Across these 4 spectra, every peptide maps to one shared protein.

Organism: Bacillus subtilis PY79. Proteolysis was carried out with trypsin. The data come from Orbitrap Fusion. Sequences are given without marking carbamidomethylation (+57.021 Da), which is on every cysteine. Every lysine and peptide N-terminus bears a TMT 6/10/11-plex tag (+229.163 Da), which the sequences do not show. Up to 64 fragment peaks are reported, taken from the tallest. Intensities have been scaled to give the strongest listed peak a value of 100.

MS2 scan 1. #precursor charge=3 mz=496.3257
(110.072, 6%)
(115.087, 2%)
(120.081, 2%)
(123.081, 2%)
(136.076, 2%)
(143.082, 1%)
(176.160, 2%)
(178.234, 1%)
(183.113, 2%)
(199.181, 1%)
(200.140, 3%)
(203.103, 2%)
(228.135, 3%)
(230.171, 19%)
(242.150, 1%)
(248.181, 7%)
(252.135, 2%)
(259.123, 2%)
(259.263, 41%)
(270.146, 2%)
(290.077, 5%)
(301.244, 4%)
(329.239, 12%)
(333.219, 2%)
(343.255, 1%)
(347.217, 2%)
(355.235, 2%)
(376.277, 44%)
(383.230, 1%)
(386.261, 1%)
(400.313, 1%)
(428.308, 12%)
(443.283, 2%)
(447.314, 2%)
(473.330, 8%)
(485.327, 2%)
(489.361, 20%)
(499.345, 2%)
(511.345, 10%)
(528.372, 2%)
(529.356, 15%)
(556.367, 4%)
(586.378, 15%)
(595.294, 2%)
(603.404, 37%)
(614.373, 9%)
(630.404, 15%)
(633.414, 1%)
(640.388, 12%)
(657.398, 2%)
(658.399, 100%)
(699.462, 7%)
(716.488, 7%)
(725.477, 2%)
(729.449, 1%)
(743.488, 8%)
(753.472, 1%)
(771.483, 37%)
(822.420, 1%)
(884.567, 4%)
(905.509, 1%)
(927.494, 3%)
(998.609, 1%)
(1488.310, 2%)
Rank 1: VVTEIINLK (99%)
Fragment matches: 200.140 (internal IN-CO); 228.135 (internal IN); 230.171 (whole tag); 301.244 (a(1)); 329.239 (b(1)); 376.277 (y(1)); 400.313 (a(2)); 428.308 (b(2)); 489.361 (y(2)); 511.345 (b(3)-H2O); 529.356 (b(3)); 586.378 (y(3)-NH3); 603.404 (y(3)); 630.404 (a(4)); 640.388 (b(4)-H2O); 658.399 (b(4)); 699.462 (y(4)-NH3); 716.488 (y(4)); 743.488 (a(5)); 753.472 (b(5)-H2O); 771.483 (b(5)); 884.567 (b(6)); 998.609 (b(7))

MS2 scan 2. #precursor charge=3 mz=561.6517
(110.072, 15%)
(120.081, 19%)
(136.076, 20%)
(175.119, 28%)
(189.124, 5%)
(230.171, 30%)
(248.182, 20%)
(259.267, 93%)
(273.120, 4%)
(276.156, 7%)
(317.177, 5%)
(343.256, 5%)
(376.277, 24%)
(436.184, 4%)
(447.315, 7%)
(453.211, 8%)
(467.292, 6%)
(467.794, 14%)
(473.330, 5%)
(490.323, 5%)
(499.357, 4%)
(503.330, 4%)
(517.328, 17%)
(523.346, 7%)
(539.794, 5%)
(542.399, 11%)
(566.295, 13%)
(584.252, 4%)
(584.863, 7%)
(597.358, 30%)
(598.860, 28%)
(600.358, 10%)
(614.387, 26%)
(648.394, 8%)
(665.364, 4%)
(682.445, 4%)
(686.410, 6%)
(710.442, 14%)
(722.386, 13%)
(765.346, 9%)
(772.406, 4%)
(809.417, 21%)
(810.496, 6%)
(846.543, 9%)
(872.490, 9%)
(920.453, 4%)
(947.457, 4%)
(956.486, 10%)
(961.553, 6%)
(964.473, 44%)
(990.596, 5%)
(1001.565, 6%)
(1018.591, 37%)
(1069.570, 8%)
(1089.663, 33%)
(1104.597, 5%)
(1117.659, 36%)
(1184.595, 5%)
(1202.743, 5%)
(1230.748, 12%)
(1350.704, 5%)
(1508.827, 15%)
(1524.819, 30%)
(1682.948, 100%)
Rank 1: IRDIFSGVIYDR (99%)
Fragment matches: 120.081 (imm F); 136.076 (imm Y); 175.119 (y(1)); 230.171 (whole tag); 273.120 (y(2)-NH3); 343.256 (b(1)); 436.184 (y(3)-NH3); 453.211 (y(3)); 499.357 (b(2)); 566.295 (y(4)); 597.358 (b(3)-NH3); 614.387 (b(3)); 665.364 (y(5)); 710.442 (b(4)-NH3); 722.386 (y(6)); 809.417 (y(7)); 956.486 (y(8)); 990.596 (a(7)); 1001.565 (b(7)-NH3); 1018.591 (b(7)); 1069.570 (y(9)); 1089.663 (a(8)); 1117.659 (b(8)); 1184.595 (y(10)); 1202.743 (a(9)); 1230.748 (b(9)); 1508.827 (b(11)); 1682.948 (parent)

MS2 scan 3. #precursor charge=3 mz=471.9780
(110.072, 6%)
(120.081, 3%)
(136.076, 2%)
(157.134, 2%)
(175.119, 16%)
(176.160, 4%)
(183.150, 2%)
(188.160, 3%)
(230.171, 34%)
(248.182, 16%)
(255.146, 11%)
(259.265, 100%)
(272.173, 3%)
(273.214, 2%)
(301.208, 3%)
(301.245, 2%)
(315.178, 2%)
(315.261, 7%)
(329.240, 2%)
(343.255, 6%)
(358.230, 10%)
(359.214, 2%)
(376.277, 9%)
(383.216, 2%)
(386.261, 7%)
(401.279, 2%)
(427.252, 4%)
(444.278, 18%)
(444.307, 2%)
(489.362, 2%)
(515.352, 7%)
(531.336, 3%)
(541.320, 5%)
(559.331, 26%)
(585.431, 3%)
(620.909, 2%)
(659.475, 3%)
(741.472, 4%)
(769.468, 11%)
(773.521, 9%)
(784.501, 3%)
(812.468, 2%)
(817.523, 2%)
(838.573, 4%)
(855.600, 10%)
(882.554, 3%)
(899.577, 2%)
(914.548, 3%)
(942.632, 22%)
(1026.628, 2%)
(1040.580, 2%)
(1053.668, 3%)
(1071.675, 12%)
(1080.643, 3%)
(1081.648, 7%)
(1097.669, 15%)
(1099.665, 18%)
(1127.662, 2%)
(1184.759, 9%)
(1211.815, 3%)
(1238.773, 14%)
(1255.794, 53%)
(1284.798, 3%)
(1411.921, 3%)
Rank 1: LESPIIKR (99%)
Fragment matches: 175.119 (y(1)); 230.171 (whole tag); 315.261 (a(1)); 343.255 (b(1)); 444.307 (a(2)); 515.352 (y(2)-NH3); 531.336 (a(3)); 541.320 (b(3)-H2O); 559.331 (b(3)); 741.472 (a(5)); 769.468 (b(5)); 838.573 (y(5)-NH3); 855.600 (y(5)); 882.554 (b(6)); 942.632 (y(6)); 1053.668 (y(7)-H2O); 1071.675 (y(7))

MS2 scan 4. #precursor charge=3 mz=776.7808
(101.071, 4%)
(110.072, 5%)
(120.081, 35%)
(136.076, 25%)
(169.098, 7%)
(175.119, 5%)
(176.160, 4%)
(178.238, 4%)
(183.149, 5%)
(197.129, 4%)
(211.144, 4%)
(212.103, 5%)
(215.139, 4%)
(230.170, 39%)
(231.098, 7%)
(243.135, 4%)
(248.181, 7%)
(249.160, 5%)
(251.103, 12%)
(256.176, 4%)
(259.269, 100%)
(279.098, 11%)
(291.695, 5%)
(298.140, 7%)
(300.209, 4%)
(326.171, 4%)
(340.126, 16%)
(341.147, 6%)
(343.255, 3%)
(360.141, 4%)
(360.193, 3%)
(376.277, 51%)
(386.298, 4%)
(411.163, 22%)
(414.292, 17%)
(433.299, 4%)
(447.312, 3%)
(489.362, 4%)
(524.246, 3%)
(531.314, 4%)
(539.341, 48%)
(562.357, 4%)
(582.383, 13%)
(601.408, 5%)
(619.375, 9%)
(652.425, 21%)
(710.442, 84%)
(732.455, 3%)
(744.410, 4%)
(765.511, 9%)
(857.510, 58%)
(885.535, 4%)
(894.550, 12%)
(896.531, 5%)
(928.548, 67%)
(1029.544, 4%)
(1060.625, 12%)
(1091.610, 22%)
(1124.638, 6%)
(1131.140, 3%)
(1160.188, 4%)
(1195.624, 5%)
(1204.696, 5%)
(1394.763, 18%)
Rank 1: ALPAQFAYITEELLYK (99%)
Fragment matches: 101.071 (imm Q); 120.081 (imm F); 136.076 (imm Y); 169.098 (internal PA); 183.149 (internal LP-CO); 197.129 (internal IT-H2O); 211.144 (internal LP); 215.139 (internal IT); 230.170 (whole tag); 231.098 (internal TE); 243.135 (internal EL); 360.141 (internal TEE); 376.277 (y(1)); 386.298 (a(2)); 414.292 (b(2)); 539.341 (y(2)); 582.383 (b(4)); 652.425 (y(3)); 710.442 (b(5)); 765.511 (y(4)); 857.510 (b(6)); 894.550 (y(5)); 928.548 (b(7)); 1091.610 (b(8)); 1124.638 (y(7)); 1204.696 (b(9))

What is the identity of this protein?
Fructose-1,6-bisphosphatase class 3 (fbp, Q45597).

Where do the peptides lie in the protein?
VVTEIINLK (19-27), IRDIFSGVIYDR (65-76), ALPAQFAYITEELLYK (135-150), LESPIIKR (312-319).

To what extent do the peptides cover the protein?
Residue count: 45 covered of 641 total (7%).